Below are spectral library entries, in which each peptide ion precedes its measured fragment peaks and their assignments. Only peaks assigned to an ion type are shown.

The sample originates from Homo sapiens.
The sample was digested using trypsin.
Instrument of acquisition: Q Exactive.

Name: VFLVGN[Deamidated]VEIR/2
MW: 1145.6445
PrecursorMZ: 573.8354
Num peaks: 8
120.082 100 imm F
175.120 15 y1
219.151 71 a2
247.145 74 b2
288.205 26 y2
688.365 47 y6
787.434 37 y7
900.516 27 y8
Confidence in the match: 0.90